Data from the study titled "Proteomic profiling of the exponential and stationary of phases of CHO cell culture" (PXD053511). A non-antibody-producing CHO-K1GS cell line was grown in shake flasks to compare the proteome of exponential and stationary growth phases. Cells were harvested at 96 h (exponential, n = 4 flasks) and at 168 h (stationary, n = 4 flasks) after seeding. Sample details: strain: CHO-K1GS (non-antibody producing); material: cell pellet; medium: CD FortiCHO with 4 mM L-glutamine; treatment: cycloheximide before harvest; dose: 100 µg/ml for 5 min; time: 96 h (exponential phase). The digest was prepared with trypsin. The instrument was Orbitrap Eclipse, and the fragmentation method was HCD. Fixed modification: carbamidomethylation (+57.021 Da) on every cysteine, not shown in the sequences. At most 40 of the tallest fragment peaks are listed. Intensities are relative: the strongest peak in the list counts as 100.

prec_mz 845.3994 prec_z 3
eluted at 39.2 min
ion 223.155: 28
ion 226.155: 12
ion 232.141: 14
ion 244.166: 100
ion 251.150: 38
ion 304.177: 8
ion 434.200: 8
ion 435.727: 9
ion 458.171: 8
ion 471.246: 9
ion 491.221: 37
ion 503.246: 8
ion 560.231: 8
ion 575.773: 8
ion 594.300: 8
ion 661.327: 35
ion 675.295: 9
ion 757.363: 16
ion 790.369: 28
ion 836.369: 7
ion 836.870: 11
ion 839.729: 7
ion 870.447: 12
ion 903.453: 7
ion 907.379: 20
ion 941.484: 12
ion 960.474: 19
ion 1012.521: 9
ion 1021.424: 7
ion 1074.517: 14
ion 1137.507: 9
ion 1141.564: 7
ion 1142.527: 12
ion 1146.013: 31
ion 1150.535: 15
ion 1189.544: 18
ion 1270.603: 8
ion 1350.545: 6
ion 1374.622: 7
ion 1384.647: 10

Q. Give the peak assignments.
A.
244.166 → y_2
251.150 → b_2
1146.013 → b_22++
223.155 → a_2
757.363 → b_7
1150.535 → y_11
226.155 → y_2-H2O
941.484 → b_9
870.447 → b_8
1142.527 → y_22++
1384.647 → b_13
435.727 → b_8++
471.246 → b_9++
675.295 → y_7
1012.521 → b_10
1137.507 → b_22-NH3++
575.773 → y_11++
1270.603 → b_12
304.177 → b_3-H2O
503.246 → y_5
594.300 → b_6
1141.564 → b_11
839.729 → precursor-NH3+++

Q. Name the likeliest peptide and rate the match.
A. HLATGNYLAAEENPSYKGDGSDPK
Posterior probability: 0.99
Also possible: none
Further peaks fit a co-eluting peptide: GGGGSGQDNGLEGLGSDGR [z=2] - y_2 232.141, y_4 434.200, y_5 491.221, y_7 661.327, y_8 790.369, y_9 903.453, y_10 960.474, y_11 1074.517, y_12 1189.544, y_14 1374.622